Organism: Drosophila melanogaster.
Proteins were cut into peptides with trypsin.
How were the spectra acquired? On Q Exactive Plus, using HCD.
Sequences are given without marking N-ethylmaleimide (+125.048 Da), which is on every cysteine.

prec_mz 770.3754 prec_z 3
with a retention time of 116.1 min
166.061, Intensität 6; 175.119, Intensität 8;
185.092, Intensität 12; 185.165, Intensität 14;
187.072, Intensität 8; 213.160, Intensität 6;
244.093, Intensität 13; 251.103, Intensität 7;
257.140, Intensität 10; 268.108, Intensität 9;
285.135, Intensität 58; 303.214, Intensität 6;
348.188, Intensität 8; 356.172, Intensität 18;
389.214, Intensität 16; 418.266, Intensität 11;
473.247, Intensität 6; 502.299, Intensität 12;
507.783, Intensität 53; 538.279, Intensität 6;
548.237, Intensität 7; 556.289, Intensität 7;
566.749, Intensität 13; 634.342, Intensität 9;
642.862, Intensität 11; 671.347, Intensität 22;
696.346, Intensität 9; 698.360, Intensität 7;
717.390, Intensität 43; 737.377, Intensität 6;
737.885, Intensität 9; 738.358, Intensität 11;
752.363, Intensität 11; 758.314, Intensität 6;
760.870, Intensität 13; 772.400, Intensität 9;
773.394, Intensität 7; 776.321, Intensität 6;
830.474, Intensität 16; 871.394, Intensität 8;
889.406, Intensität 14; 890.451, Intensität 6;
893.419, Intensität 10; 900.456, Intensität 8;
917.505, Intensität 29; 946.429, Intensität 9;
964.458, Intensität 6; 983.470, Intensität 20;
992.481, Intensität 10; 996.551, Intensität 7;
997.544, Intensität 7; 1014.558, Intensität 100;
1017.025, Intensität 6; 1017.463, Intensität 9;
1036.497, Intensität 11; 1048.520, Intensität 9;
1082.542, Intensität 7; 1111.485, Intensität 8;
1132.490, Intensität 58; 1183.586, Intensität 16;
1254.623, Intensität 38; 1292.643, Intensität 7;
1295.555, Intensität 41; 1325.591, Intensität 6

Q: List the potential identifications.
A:
- GEYTHSTLQDYPSISQINQK | 0.99

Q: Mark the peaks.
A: 1014.558 -> y9; 1132.490 -> b10; 507.783 -> y9^2; 717.390 -> y6; 1295.555 -> b11; 917.505 -> y8; 389.214 -> y3; 830.474 -> y7; 889.406 -> b8; 566.749 -> b10^2; 244.093 -> int. QD; 502.299 -> y4; 185.092 -> int. PS; 1017.463 -> b9; 871.394 -> b8-18; 187.072 -> b2; 996.551 -> y9-18; 1292.643 -> y11; 776.321 -> b7; 758.314 -> b7-18

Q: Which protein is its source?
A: Integrin beta-PS (mys, P11584), residues 347 to 366.

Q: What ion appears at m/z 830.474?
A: m/z 830.474: y7, the last 7 residues (ISQINQK), charge 1+.

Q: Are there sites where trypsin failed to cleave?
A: None.